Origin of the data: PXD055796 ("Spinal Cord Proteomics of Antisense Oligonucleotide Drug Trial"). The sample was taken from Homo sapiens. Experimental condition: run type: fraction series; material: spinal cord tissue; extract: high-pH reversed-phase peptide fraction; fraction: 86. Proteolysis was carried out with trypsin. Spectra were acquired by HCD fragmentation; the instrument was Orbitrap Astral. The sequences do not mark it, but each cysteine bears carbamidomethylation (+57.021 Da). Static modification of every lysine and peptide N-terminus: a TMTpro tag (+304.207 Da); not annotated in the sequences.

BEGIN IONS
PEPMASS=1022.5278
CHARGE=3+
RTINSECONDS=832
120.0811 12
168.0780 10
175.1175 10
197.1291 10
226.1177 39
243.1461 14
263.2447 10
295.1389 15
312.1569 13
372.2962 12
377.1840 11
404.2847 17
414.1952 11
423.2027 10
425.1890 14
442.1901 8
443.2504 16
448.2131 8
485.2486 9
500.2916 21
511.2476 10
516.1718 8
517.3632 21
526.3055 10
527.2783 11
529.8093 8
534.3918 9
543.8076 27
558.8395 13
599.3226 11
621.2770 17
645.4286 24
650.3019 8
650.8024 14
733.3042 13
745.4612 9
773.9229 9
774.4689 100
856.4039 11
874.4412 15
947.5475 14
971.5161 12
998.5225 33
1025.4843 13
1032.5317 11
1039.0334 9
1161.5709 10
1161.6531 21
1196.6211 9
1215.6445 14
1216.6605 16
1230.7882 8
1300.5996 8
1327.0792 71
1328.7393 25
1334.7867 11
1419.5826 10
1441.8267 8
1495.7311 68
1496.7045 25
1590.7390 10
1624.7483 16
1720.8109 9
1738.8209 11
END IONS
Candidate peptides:
- VIQEPQSELLEPVCHQLFEFYR (confidence 99%)
Modifications: only the fixed ones
Formula: C134[13C]7H214N32[15N]2O40S
Calculated monoisotopic mass: 3064.5653 Da
Intensity explained: 38%
Backbone bonds with an ion: 13 of 21
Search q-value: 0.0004
Protein's organism: Homo sapiens
Precursor neutral mass: 3064.562 Da
Order not fixed by the main ion series: P5-E8, P12-V13, C14-H15, L17-E19, F20-Y21
Ion assignments: 175.1175 -> y1, 485.2486 -> y3, 874.4412 -> y6, 650.3019 -> y9++, 1495.7311 -> y11, 1624.7483 -> y12, 404.2847 -> b1, 517.3632 -> b2, 645.4286 -> b3, 774.4689 -> b4, 1215.6445 -> b8, 1328.7393 -> b9, 1441.8267 -> b10, 1032.5317 -> b15++, 1720.8109 -> y13-NH3, 1025.4843 -> y16-NH3++, 442.1901 -> internal EPQS, 443.2504 -> internal SELL, 120.0811 -> F immonium